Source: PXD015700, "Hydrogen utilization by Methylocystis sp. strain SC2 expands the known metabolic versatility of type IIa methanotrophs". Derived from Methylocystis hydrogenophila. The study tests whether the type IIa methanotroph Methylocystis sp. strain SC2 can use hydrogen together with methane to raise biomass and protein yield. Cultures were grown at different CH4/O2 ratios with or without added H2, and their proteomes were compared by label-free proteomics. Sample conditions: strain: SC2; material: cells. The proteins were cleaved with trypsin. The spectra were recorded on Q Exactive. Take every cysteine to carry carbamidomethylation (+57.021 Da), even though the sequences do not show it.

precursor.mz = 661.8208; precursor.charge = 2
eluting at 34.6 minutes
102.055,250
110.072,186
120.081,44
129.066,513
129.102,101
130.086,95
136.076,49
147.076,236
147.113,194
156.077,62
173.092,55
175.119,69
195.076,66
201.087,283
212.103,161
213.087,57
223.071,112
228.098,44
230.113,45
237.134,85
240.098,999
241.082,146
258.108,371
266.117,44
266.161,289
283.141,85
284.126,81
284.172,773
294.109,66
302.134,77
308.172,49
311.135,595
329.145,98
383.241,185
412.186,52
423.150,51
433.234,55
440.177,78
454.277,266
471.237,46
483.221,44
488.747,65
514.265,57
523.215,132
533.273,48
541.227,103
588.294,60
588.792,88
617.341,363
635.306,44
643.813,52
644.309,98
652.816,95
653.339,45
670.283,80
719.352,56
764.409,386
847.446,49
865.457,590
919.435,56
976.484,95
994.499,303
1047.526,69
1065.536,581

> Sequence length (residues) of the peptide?
Its length is 11 residues.

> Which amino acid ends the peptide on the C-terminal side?
Lysine (K)

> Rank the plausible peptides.
1) EQAETFYAVHK (prob. 0.99)

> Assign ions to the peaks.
{"102.055": "a(1)", "110.072": "imm H", "120.081": "imm F", "129.102": "y(1)-H2O", "130.086": "y(1)-NH3", "136.076": "imm Y", "147.113": "y(1)", "173.092": "int(AE-CO)", "201.087": "int(AE)", "230.113": "a(2)", "237.134": "int(VH)", "240.098": "b(2)-H2O", "241.082": "b(2)-NH3", "258.108": "b(2)", "266.161": "y(2)-H2O", "284.126": "int(AET-H2O)", "284.172": "y(2)", "302.134": "int(AET)", "308.172": "int(AVH)", "311.135": "b(3)-H2O", "329.145": "b(3)", "383.241": "y(3)", "412.186": "int(TFY)", "433.234": "y(7)(2+)", "440.177": "b(4)-H2O", "454.277": "y(4)", "471.237": "int(YAVH)", "483.221": "int(TFYA)", "488.747": "y(8)-H2O(2+)", "533.273": "y(9)(2+)", "541.227": "b(5)-H2O", "588.294": "y(10)-H2O(2+)", "588.792": "y(10)-NH3(2+)", "617.341": "y(5)", "652.816": "precursor-H2O(2+)", "764.409": "y(6)", "847.446": "y(7)-H2O", "865.457": "y(7)", "976.484": "y(8)-H2O", "994.499": "y(8)", "1047.526": "y(9)-H2O", "1065.536": "y(9)"}

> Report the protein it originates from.
Nucleoside diphosphate kinase (ndk, A0A9W6GUA8, Methylocystis echinoides), residues 45 to 55.

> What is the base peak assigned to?
Assignment for m/z 240.098: b(2)-H2O, i.e. the first 2 residues (EQ), charge 1+ after loss of water.